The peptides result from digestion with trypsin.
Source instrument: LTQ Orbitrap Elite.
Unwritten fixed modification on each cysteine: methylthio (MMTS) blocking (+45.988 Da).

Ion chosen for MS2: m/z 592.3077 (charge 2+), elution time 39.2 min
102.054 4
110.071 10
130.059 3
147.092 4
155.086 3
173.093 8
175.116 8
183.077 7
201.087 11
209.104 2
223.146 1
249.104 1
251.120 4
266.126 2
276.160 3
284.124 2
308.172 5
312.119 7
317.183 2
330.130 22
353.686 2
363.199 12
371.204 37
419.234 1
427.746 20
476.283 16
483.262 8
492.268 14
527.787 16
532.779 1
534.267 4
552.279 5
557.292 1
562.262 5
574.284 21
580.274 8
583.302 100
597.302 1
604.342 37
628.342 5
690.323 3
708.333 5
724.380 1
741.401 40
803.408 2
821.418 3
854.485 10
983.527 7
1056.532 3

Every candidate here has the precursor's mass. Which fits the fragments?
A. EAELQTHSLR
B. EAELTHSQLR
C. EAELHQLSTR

Answer: C
How many b and y ions match? 10 for A, 10 for B and 16 for C.

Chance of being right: 99%
Ions assigned: 102.054 a1, 110.071 imm H, 173.093 a2, 175.116 y1, 183.077 b2-H2O, 201.087 b2, 266.126 int(HQ), 312.119 b3-H2O, 330.130 b3, 363.199 y3, 371.204 y6++, 419.234 y7-NH3++, 427.746 y7++, 476.283 y4, 483.262 y8-H2O++, 492.268 y8++, 527.787 y9++, 552.279 a5, 562.262 b5-H2O, 580.274 b5, 583.302 parent-H2O++, 604.342 y5, 690.323 b6-H2O, 708.333 b6, 724.380 y6-NH3, 741.401 y6, 803.408 b7-H2O, 821.418 b7, 854.485 y7, 983.527 y8